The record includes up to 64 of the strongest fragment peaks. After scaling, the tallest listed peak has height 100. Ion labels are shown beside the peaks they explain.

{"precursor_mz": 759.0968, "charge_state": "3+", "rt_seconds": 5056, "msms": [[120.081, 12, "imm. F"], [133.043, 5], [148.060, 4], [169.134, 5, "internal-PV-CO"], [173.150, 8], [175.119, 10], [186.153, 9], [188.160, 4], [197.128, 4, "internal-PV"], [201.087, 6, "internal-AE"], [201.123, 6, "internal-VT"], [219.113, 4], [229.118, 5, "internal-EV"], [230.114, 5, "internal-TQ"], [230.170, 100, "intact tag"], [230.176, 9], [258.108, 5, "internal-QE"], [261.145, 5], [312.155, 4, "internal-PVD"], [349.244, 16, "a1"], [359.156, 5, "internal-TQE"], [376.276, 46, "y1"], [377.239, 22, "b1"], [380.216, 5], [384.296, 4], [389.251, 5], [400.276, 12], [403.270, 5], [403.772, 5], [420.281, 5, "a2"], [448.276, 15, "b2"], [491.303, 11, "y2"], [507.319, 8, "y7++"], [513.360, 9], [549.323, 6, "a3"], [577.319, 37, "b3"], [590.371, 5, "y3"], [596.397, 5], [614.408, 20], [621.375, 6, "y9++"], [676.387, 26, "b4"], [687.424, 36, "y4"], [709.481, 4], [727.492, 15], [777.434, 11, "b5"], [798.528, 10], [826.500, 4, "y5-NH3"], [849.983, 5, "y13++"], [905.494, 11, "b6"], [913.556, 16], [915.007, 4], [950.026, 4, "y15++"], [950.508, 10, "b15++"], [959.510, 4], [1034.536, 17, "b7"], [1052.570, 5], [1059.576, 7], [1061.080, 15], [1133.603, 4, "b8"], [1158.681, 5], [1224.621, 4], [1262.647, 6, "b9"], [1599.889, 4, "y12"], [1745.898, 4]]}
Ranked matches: {"(tmt)-FAEVTQEVEVARPVDK(tmt)": "99%"}
Elemental formula: C96[13C]8H169N23[15N]2O31 | Precursor error: +2.6 ppm | Backbone bonds with an ion: 13 of 15 | Species: Homo sapiens | Neutral mass: 2274.269 Da | Order not shown by the fragments: V10-R12

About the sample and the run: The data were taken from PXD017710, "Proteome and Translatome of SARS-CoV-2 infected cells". organism=Homo sapiens. Conditions of this sample: run type: fraction series; material: cells; fraction: 3. Digestion: trypsin. MS2 spectra: HCD, acquired on Q Exactive HF.